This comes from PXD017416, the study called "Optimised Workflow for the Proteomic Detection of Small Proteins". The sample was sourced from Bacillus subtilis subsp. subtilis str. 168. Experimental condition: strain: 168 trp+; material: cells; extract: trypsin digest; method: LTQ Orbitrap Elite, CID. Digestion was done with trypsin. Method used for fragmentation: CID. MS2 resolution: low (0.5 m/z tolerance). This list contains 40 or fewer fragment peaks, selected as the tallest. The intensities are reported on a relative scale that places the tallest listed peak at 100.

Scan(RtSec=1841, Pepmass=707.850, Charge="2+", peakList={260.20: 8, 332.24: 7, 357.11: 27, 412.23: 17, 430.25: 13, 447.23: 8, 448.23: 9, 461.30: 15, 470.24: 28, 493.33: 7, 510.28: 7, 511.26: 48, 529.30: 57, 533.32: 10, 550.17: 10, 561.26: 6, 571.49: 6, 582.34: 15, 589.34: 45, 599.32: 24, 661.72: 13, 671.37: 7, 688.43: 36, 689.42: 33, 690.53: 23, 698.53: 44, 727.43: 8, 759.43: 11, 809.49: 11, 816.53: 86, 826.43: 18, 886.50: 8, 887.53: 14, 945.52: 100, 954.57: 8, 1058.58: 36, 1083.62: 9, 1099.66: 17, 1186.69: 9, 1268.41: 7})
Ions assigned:
mz,ion
332.24,y3+
357.11,b3+
461.30,y4+
470.24,b4+
582.34,b5-NH3+
589.34,y5+
599.32,b5+
671.37,y6-NH3+
688.43,y6+
698.53,p-H2O++
727.43,b7+
759.43,y7+
809.49,b8-NH3+
816.53,y8+
826.43,b8+
945.52,y9+
954.57,b9+
1058.58,y10+
1083.62,b10+
1186.69,y11+
Interpretation: (+57.02)-GNQIEGAVQEGQK
Confidence: likely
Observed mass: 1413.685 Da